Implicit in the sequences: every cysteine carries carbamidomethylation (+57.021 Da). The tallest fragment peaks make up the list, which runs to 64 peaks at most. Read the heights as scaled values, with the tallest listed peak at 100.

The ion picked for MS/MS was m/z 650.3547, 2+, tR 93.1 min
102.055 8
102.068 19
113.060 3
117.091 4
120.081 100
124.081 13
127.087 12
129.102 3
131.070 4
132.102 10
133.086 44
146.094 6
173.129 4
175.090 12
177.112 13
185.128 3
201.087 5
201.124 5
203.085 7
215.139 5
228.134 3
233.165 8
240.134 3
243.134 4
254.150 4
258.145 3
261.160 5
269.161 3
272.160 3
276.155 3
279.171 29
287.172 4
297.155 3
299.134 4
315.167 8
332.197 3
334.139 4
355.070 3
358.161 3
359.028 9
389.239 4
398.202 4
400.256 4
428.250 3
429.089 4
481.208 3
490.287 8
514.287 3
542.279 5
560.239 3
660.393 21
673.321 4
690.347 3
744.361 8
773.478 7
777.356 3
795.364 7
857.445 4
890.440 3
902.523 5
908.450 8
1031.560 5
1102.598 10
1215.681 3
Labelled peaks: 132.10 [y(1)], 279.17 [y(2)], 201.12 [b(2)], 258.15 [b(3)], 315.17 [b(4)], 428.25 [b(5)], 690.35 [b(7)], 908.45 [b(9)], 261.16 [y(2)-H2O], 240.13 [b(3)-H2O], 297.16 [b(4)-H2O], 890.44 [b(9)-H2O], 173.13 [a(2)], 287.17 [a(4)], 400.26 [a(5)], 228.13 [int. GGI], 332.20 [int. FAL], 334.14 [int. DFA], 481.21 [int. FDFA], 120.08 [imm. F]
Call: ISGGIFDFALFL
Match confidence: 99%
Molecular formula: C65H94N12O16
Calculated monoisotopic mass: 1298.6911 Da
Precursor error: +2.9 ppm
Matched intensity: 40%
Source protein: Malate synthase (aceB, Q0K9K7)
Position in protein: 181-192
Stretches of unproven order: I1-S2, F6-D7, F8-A9

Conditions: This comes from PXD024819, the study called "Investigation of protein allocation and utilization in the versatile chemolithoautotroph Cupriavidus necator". The sample is from Cupriavidus necator H16. Proteins were digested with trypsin. Precursors were fragmented using HCD; instrument: Q Exactive HF.